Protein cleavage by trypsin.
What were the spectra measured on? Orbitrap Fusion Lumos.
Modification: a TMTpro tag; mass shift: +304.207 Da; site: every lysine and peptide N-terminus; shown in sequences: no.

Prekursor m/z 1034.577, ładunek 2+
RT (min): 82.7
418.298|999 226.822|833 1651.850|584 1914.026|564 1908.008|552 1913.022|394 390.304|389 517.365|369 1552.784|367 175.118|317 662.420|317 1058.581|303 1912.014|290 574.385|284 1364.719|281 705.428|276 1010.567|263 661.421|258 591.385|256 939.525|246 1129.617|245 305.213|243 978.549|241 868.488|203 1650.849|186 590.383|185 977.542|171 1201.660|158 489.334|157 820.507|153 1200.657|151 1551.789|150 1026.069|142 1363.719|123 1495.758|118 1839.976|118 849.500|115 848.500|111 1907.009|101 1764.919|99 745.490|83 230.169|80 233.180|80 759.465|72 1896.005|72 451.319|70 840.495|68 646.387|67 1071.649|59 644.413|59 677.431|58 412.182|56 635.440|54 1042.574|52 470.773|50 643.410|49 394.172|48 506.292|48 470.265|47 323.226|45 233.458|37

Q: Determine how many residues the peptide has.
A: Length: 17 residues.

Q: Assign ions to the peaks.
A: y1+ (175.12), y10+ (1058.58), y11+ (1129.62), y12+ (1200.66), y13+ (1363.72), y15+ (1551.79), y16+ (1650.85), b1+ (418.30), b2+ (517.37), b3+ (574.39), b4+ (705.43), b5+ (868.49), b6+ (939.53), b7+ (1010.57), a1+ (390.30), a4+ (677.43), a5+ (840.50), p-NH3++ (1026.07), cleaved tag (305.21), y12+ iso1 (1201.66)

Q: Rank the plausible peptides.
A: {"IVGMYAAPSGSTLLIDR": "99%"}

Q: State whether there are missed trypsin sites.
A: Count: 0.

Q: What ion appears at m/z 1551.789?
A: The ion observed at m/z 1551.789 is y15+. It represents the last 15 residues (GMYAAPSGSTLLIDR), charge 1+.

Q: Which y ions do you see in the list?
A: y1, y10, y11, y12, y13, y15 and y16.